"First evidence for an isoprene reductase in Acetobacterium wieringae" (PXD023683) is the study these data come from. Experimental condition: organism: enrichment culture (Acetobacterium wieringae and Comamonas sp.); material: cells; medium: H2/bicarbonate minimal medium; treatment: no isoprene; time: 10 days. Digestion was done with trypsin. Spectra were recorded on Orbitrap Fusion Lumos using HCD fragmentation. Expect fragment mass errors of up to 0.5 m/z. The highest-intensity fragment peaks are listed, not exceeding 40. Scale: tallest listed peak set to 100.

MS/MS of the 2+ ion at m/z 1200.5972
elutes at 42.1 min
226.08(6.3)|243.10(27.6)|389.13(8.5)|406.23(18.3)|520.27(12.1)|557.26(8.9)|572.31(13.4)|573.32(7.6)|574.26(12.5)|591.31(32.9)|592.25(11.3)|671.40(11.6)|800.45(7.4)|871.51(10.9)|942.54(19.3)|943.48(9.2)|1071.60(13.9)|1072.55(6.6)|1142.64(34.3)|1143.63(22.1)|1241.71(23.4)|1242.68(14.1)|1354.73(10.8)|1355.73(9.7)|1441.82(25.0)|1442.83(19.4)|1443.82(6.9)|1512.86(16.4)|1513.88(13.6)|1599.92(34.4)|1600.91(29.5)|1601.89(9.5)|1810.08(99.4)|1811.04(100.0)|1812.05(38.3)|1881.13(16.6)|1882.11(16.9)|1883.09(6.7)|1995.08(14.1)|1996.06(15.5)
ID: NQYNAPISASLVAEAAEVYYAR (99%)
PTMs: none
Chemical formula: C107H162N28O35
Calculated monoisotopic mass: 2399.1757 Da
Precursor mass error: +1.7 ppm
Share of listed intensity explained: 90%
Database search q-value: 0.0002
Measured neutral mass: 2399.180 Da
Fragment matches:
1811.04: y17 isotope
1810.08: y17
1599.92: y15
1142.64: y10
591.31: b5
1600.91: b16
243.10: b2
1441.82: y13
1241.71: y11
1143.63: y10 isotope
1442.83: y13 isotope
942.54: y8 or b9-NH3
406.23: b3
1882.11: y18 isotope
1881.13: y18
1512.86: y14
1996.06: y19 isotope
1242.68: y11 isotope
1995.08: y19
1071.60: y9
1513.88: y14 isotope
572.31: y4
574.26: b5-NH3
520.27: b4
671.40: y5 or b6-NH3
592.25: b5 isotope
871.51: y7 or b8-NH3
1354.73: y12
1355.73: y12 isotope
1601.89: b16 isotope
389.13: b3-NH3
800.45: y6
1072.55: y9 isotope
226.08: b2-NH3